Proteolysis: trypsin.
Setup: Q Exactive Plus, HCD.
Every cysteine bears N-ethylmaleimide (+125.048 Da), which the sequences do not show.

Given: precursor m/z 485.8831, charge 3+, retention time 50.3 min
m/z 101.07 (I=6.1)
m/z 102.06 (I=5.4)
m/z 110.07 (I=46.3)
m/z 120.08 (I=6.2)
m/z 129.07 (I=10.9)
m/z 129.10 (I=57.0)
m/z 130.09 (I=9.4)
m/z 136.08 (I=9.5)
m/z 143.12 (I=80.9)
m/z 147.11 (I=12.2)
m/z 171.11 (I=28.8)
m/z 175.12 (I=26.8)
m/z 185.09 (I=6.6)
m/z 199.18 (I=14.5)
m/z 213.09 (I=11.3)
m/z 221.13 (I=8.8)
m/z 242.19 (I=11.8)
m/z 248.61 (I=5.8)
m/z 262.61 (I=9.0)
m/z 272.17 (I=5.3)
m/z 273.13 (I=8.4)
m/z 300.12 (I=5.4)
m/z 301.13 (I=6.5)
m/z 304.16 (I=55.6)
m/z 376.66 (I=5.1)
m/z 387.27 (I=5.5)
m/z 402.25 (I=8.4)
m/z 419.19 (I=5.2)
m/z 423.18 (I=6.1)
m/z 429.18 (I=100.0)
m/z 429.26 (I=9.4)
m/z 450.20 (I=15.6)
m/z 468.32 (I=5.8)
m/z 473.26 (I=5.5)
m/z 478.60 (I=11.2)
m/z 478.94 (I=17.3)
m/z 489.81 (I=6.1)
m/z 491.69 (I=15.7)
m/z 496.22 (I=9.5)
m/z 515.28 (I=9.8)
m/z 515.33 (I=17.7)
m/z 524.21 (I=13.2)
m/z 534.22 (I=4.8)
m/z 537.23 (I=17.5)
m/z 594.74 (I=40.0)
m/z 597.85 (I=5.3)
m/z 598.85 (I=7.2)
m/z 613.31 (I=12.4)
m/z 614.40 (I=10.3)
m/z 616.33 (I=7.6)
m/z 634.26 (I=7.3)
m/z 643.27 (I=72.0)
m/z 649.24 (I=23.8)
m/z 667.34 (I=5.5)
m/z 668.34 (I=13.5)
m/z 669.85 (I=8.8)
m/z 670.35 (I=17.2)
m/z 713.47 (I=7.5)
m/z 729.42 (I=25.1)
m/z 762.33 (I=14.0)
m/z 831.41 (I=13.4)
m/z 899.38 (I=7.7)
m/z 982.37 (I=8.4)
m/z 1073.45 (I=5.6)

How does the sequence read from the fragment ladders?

Taking the precursor at m/z 485.8831 with its charge of 3+, we get a neutral mass of 1454.627 Da.

y-ion ladder, read starting at the C-terminus, from H2O plus a proton (19.018):
y1 175.12: +156.10 = R
y2 304.16: +129.04 = E
y3 419.19: +115.03 = D
y4 534.22: +115.03 = D
y5 649.24: +115.02 = D
y6 762.33: +113.09 = L/I
y7 899.38: +137.05 = H
y9 1073.45: +174.07 = possibly S + S
Step from the final y ion to the whole peptide (MH+): 382.18 = a gap (residues unknown)

What the steps support is [382.18][174.07]HLDDDER; they leave the rest open. Mass does not tell L from I, so L stands for either.

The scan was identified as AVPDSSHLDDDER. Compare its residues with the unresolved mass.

Gap 382.18 -> AVPD (382.185)
Gap 174.07 -> SS (174.064)
Whole peptide: calculated 1454.627 Da, measured 1454.627.

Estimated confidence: confident
What each peak is:
imm(E)	102.06
imm(H)	110.07
a2+	143.12
b2+	171.11
y1+	175.12
int PD-CO	185.09
int PD	213.09
int PDS	300.12
y2+	304.16
y3+	419.19
y11+++	429.18
y7++	450.20
int PDSSH	524.21
y4+	534.22
y9++	537.23
y10++	594.74
y11-H2O++	634.26
y11++	643.27
y5+	649.24
y6+	762.33
y7+	899.38
y9+	1073.45